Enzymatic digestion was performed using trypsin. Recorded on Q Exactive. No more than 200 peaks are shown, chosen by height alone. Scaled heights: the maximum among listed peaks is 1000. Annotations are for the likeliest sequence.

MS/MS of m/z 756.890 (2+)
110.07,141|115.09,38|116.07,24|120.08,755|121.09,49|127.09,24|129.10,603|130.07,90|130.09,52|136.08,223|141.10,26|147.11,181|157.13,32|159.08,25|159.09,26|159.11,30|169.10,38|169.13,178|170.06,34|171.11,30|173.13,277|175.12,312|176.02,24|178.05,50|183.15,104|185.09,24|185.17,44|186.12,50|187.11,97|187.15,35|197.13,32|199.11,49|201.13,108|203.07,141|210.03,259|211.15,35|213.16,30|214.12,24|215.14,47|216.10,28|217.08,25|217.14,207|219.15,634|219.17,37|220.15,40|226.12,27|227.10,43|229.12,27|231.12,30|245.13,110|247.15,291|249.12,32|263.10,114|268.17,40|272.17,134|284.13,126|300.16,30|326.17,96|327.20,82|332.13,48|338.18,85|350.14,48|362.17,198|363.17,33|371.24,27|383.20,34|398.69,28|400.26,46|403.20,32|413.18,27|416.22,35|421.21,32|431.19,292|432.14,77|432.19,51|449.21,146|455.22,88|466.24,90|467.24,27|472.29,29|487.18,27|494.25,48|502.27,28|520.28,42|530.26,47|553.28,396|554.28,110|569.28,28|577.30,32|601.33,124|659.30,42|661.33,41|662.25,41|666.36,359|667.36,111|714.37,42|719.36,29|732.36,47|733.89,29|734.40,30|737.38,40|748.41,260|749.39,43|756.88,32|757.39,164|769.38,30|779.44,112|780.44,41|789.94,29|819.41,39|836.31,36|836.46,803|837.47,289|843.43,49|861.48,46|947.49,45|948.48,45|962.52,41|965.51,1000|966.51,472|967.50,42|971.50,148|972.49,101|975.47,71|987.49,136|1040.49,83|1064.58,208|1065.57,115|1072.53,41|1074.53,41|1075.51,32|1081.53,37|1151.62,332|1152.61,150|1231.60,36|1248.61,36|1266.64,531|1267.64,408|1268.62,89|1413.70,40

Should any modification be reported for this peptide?
No, there is none to report.

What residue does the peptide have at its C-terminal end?
Arginine (R).

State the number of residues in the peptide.
Residues: 13.

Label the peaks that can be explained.
175.12 y1 +R
338.18 y2 +Y
466.24 y3 +Q
553.28 y4 +S
666.36 y5 +L
779.44 y6 +L
836.46 y7 +G
965.51 y8 +E
1064.58 y9 +V
1151.62 y10 +S
1266.64 y11 +D
1413.70 y12 +F
247.15 b2 +VF
362.17 b3 +D
449.21 b4 +S
947.49 y8-H2O
948.48 y8-NH3
1248.61 y11-H2O
431.19 b4-H2O
530.26 b5-H2O
659.30 b6-H2O
219.15 a2
421.21 a4
159.11 internal SV-CO
169.10 internal SV-H2O
171.11 internal GL
173.13 internal LS-CO
187.11 internal SV
201.13 internal LS
203.07 internal DS
216.10 internal SQ
229.12 internal VE
263.10 internal FD
300.16 internal EGL
332.13 internal FDS-H2O
350.14 internal FDS
120.08 immonium F
136.08 immonium Y
121.09 immonium F iso1
220.15 a2 iso1
363.17 b3 iso1
432.19 b4-H2O iso1
554.28 y4 iso1
780.44 y6 iso1
837.47 y7 iso1
966.51 y8 iso1
1152.61 y10 iso1
1267.64 y11 iso1

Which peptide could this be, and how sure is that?
* VFDSVEGLLSQYR (prob. 0.99)

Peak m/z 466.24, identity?
The peak at m/z 466.24 is y3: the last 3 residues (QYR), charge 1+.